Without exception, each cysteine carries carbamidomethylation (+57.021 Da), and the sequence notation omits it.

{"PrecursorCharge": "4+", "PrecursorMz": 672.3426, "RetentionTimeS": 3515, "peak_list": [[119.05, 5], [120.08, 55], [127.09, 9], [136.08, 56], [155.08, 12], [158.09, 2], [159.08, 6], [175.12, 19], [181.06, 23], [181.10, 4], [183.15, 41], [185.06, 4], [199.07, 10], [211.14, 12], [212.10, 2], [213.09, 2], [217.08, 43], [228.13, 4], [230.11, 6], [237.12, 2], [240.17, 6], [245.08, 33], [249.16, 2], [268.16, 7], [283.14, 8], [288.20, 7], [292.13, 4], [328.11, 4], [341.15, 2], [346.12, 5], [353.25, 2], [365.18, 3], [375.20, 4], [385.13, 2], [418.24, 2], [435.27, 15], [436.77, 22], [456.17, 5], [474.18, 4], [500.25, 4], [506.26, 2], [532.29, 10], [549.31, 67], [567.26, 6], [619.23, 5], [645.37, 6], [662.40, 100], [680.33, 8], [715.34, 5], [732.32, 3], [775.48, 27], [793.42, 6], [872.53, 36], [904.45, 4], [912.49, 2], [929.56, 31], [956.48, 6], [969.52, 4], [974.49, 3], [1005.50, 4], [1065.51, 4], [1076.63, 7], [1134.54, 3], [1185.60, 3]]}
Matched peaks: 662.40 is y5 | 549.31 is y4 | 136.08 is imm Y | 120.08 is imm F | 217.08 is a2 | 183.15 is PI-CO internal | 872.53 is y7 | 245.08 is b2 | 929.56 is y8 | 775.48 is y6 | 436.77 is y7++ | 175.12 is y1 | 435.27 is y3 | 211.14 is PI internal | 155.08 is GP internal | 532.29 is y4-NH3 | 127.09 is GP-CO internal | 288.20 is y2 | 268.16 is GPI internal | 1076.63 is y9 | 645.37 is y5-NH3 | 159.08 is TG internal | 230.11 is TGA internal | 456.17 is b5-H2O | 715.34 is b13-H2O++ | 619.23 is b6-H2O | 346.12 is b3 | 228.13 is LN internal | 375.20 is LNF internal | 500.25 is IDRD internal | 328.11 is b3-H2O | 292.13 is GAY internal | 474.18 is b5 | 1134.54 is b10 | 732.32 is b7-H2O | 213.09 is DP internal | 418.24 is y3-NH3 | 385.13 is b4-H2O | 158.09 is y1-NH3 | 212.10 is TGA-H2O internal
Plausible peptides:
1. DETGAYLIDRDPTYFGPILNFLR 99%
PTMs: none
Error: -1.0 ppm
Share of listed intensity explained: 85%
Backbone bonds with an ion: 13 of 22
Species: Homo sapiens
Observed mass: 2685.341 Da
Residues whose order the peaks leave open: D1-E2, G4-A5, Y6-R10, D11-Y14

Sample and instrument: Sample from Homo sapiens. Peptides were produced with trypsin as the protease. Precursors were fragmented using HCD.